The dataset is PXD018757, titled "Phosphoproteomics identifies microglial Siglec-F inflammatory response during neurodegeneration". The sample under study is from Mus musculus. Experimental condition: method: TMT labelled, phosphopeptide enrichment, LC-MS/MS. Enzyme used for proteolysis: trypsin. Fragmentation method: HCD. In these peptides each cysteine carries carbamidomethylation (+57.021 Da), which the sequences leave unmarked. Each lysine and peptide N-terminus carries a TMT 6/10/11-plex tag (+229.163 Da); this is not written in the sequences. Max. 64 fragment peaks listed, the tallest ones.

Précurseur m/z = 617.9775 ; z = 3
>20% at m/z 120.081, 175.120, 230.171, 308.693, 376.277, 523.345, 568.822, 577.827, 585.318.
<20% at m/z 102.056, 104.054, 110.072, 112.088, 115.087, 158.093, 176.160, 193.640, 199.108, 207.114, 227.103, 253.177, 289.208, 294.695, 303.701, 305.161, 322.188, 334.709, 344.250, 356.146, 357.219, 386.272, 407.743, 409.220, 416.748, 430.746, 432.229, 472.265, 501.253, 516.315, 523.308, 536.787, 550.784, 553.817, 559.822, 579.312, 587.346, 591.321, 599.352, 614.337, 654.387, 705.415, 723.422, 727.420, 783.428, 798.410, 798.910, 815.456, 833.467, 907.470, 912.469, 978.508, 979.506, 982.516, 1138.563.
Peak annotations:
y_1 +K: 376.277
y_2 +F: 523.345
y_3 +M: 654.387
y_4 +E: 783.428
y_5 +E: 912.469
y_7 +PE: 1138.563
b_1 +R: 386.272
b_1^2: 193.640
b_2-17: 516.315
b_3-98^2: 308.693
b_4-98^2: 357.219
b_7-98^2: 550.784
precursor-98^3: 585.318
PEE internal: 356.146
imm. E: 102.056
imm. M: 104.054
imm. R-17: 112.088
imm. F: 120.081
cleaved tag: 230.171
Sequence: RFT[+79.9663]PEEEMFK
Reliability: almost certain
Other contenders: none in contention
Mods: phosphorylation on T3; Calculated mass: 1850.9044 Da; Mass error: +3.4 ppm; Explained intensity: 40%; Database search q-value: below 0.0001; From protein: Ankyrin-2 (Ank2, Q8C8R3); Protein's organism: Mus musculus; Order not fixed by the main ion series: F2-T3, P4-E5